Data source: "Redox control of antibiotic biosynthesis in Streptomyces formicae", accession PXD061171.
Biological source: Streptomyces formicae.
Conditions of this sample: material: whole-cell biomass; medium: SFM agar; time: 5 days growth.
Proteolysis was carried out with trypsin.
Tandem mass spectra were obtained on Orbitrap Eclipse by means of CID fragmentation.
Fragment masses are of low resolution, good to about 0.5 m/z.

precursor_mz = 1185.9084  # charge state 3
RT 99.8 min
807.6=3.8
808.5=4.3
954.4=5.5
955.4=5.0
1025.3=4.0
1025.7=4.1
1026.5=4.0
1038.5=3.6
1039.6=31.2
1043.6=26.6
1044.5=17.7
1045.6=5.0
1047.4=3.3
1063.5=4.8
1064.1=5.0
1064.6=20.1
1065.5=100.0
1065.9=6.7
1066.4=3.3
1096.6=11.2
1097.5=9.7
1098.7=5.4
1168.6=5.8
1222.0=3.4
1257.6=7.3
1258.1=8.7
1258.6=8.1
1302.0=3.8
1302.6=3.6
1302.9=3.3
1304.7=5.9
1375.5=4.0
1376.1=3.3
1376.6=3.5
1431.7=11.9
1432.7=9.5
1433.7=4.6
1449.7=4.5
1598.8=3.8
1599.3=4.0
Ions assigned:
954.4 → y8
1043.6 → b8
1044.5 → b8+i
1064.1 → b18-18(2+)
1096.6 → y10
1097.5 → y10+i
1431.7 → b11
1432.7 → b11+i
ID: [TMTpro]-SPEGPGDVPYQPVDVTSDESVAAFFAEVDAR
Match probability: 0.60
Runners-up: n/a